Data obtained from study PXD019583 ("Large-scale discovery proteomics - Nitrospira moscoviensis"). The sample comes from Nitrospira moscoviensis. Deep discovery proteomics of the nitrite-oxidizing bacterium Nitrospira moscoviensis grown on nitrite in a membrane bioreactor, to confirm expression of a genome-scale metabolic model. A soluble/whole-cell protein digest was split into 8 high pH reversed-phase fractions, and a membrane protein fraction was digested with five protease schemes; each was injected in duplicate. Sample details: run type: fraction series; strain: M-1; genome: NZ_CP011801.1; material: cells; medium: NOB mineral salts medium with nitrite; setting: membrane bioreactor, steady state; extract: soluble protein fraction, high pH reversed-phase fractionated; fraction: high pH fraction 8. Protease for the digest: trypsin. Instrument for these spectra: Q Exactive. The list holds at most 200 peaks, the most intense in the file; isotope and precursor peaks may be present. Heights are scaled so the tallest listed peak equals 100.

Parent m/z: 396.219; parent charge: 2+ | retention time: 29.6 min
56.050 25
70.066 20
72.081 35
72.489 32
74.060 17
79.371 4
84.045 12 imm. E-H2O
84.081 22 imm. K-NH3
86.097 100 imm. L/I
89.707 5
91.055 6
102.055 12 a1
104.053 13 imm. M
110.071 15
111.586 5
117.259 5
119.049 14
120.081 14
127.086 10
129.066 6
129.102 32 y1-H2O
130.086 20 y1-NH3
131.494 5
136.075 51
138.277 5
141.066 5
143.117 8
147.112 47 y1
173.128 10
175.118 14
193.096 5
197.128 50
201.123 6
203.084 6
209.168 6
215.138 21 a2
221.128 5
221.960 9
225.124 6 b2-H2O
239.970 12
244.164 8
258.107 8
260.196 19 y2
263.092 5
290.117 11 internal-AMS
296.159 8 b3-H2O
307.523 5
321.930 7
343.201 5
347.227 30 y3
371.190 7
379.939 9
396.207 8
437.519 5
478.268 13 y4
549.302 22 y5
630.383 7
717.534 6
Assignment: ELAMSIK
Probability: 99%
Other contenders: n/a
Modified residues: none | Molecular formula: C34H62N8O11S | Matched intensity: 44% | Cleavages seen: 5 of 6 | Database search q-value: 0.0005 | Protein: Sulfatase-modifying factor enzyme-like domain-containing protein (NITMOv2_3647, A0A0K2GGS3) | Protein's organism: Nitrospira moscoviensis | Observed mass: 790.423 Da